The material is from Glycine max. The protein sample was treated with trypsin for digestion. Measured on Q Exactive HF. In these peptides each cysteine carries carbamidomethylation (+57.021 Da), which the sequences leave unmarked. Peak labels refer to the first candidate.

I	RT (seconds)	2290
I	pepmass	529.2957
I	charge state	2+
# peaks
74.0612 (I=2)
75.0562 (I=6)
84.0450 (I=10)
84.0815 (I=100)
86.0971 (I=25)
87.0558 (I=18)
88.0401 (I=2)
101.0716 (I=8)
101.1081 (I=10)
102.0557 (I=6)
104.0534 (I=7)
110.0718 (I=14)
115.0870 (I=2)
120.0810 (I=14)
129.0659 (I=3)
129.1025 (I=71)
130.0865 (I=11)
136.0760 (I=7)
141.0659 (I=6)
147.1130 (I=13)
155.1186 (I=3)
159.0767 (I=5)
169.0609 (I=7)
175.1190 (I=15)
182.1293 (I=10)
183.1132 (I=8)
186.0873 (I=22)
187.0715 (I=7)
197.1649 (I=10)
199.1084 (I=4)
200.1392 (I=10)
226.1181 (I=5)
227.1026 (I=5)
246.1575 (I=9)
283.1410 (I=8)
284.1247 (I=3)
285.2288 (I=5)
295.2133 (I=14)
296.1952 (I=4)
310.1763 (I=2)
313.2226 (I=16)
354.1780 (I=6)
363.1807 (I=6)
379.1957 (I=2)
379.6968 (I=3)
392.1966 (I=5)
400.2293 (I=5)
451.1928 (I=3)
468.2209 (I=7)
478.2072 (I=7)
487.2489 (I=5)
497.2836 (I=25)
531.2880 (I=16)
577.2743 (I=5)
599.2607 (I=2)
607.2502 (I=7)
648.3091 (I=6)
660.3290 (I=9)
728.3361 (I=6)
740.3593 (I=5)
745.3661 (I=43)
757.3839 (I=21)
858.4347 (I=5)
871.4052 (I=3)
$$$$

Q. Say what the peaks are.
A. y1 (147.1130) | y3 (392.1966) | y5 (577.2743) | y6 (648.3091) | y7 (745.3661) | b2 (200.1392) | b3 (313.2226) | y1-H2O (129.1025) | y1-NH3 (130.0865) | y7-NH3 (728.3361) | b2-H2O (182.1293) | b2-NH3 (183.1132) | b3-H2O (295.2133) | b3-NH3 (296.1952) | a1 (101.1081) | a3 (285.2288) | int PAN (283.1410) | int PANA (354.1780) | int PANAN (468.2209) | int PANANM (599.2607) | K-NH3 immonium (84.0815) | L/I immonium (86.0971) | N immonium (87.0558) | M immonium (104.0534)

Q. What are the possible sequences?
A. KAIPANANMK
Confidence in the match: almost certain, 99%
Also possible: none in contention

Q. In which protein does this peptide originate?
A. PPIase cyclophilin-type domain-containing protein (CYP48, I1KE04), residues 113 to 122.

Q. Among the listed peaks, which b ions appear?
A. b2 and b3.

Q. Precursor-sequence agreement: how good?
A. Calculated m/z 529.2948 implies an error of +1.7 ppm.